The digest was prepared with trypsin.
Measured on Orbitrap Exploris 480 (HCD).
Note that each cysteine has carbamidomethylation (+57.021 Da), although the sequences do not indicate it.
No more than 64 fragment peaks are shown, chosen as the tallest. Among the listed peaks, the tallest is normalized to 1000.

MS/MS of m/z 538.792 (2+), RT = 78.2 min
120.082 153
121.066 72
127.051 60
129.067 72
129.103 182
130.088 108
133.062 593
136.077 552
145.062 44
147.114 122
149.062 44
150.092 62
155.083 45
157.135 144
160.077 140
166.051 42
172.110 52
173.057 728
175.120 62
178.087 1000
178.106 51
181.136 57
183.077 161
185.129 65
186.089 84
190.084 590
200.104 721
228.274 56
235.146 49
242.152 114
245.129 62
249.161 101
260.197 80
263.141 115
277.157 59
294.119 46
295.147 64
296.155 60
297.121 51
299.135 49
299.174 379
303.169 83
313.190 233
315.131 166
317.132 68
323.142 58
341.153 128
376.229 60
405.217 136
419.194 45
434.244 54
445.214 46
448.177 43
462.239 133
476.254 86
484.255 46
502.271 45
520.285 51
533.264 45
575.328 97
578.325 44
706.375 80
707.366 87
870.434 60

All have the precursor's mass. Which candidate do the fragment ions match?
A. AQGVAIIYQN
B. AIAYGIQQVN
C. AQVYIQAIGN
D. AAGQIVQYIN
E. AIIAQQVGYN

C fits best.

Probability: 99%
Peak identities: 133.062 (y1+) | 136.077 (imm. Y) | 157.135 (AI-CO internal) | 172.110 (a2+) | 173.057 (y2-NH3+) | 183.077 (b2-NH3+) | 185.129 (AI internal) | 190.084 (y2+) | 200.104 (b2+) | 235.146 (VY-CO internal) | 242.152 (IQ internal) | 249.161 (YI-CO internal) | 263.141 (VY internal) | 277.157 (YI internal) | 299.174 (b3+) | 303.169 (y3+) | 313.190 (IQA internal) | 376.229 (VYI internal) | 405.217 (YIQ internal) | 434.244 (a4+) | 445.214 (b4-NH3+) | 462.239 (b4+) | 476.254 (YIQA internal) | 502.271 (y5+) | 575.328 (b5+)